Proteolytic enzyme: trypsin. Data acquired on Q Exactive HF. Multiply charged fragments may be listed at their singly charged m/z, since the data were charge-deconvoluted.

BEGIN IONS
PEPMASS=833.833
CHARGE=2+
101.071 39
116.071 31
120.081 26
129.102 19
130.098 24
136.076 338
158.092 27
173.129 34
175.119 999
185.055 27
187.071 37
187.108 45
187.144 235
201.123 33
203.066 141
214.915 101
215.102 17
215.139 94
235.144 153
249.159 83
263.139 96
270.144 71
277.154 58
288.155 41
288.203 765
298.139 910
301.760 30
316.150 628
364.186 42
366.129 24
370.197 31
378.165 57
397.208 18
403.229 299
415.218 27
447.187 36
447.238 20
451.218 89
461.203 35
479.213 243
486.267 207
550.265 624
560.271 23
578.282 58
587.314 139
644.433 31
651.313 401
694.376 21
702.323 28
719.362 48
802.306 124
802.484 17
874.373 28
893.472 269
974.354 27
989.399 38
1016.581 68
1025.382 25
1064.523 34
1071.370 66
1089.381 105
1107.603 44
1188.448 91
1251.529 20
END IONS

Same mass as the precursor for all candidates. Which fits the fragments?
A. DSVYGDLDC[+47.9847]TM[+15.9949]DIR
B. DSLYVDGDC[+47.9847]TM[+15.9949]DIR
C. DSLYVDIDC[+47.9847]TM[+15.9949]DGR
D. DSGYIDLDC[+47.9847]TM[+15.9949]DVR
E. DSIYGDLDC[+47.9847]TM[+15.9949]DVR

The answer is DSLYVDGDC[+47.9847]TM[+15.9949]DIR, option B.

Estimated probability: 90%
Annotated peaks: 175.119 = y1+, 298.139 = b3-H2O+, 288.203 = y2+, 316.150 = b3+, 550.265 = y4+, 651.313 = y5+, 136.076 = imm(Y), 403.229 = y3+, 479.213 = b4+, 486.267 = y4-CH4SO+, 235.144 = int. YV-CO, 203.066 = b2+, 587.314 = y5-CH4SO+, 802.306 = y6+, 1089.381 = y9+, 263.139 = int. YV, 1188.448 = y10+, 451.218 = a4+, 249.159 = int. LY-CO, 1071.370 = y9-H2O+, 277.154 = int. LY, 578.282 = b5+, 378.165 = int. YVD, 187.108 = int. VD-CO, 364.186 = int. SLY, 288.155 = a3+, 461.203 = b4-H2O+, 173.129 = int. SL-CO, 201.123 = int. SL, 974.354 = y8+, 185.055 = b2-H2O+, 158.092 = y1-NH3+, 1025.382 = y9-CH4SO+, 560.271 = b5-H2O+, 215.102 = int. VD